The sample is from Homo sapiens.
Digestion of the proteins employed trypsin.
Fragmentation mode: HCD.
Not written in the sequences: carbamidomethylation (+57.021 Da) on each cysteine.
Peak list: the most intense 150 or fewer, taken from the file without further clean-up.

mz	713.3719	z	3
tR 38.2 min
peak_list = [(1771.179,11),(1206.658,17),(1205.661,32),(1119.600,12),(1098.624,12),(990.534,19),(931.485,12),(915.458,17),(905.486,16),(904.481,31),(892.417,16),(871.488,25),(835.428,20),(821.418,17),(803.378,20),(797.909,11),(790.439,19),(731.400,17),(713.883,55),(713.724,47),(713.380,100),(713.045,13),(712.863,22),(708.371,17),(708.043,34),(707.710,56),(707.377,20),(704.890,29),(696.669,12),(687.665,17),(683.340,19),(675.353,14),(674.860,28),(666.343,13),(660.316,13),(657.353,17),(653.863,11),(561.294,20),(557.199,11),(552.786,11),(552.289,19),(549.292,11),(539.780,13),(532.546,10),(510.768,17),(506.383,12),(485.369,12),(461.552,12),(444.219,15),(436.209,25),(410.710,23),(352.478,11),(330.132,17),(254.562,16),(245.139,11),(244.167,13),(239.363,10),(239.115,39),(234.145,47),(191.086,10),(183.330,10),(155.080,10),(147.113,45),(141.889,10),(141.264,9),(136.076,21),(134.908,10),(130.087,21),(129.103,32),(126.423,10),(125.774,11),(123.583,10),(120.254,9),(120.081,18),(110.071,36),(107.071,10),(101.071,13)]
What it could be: {"(ac)-QNLERHISTLNIQLSDSK": "very likely"}
Modifications: acetylation on the N-terminus
Molecular formula: C90H152N28O32
Calculated monoisotopic mass: 2137.1127 Da
Precursor mass error: -8.8 ppm
Source protein: Myosin-11 (MYH11, P35749)
Position in protein: 1360-1377
Organism: Homo sapiens
Neutral mass: 2137.094 Da
Order taken from the database: Q1-H6, S15-D16
Peak annotations: 147.113 [y1]; 234.145 [y2]; 436.209 [y4]; 549.292 [y5]; 790.439 [y7]; 904.481 [y8]; 1205.661 [y11]; 410.710 [b6^2]; 510.768 [b8^2]; 561.294 [b9^2]; 674.860 [b11^2]; 731.400 [b12^2]; 129.103 [y1-18]; 130.087 [y1-17]; 660.316 [y6-17]; 803.378 [b6-17]; 552.289 [b9-18^2]; 666.343 [b11-17^2]; 707.377 [precursor-18^3]; 707.710 [precursor-17^3]; 713.380 [precursor^3]; 101.071 [imm. Q]; 110.071 [imm. H]; 552.786 [b9-18^2 isotope]; 708.043 [precursor-17^3 isotope]; 708.371 [precursor-17^3 2nd isotope]; 905.486 [y8 isotope]; 1206.658 [y11 isotope]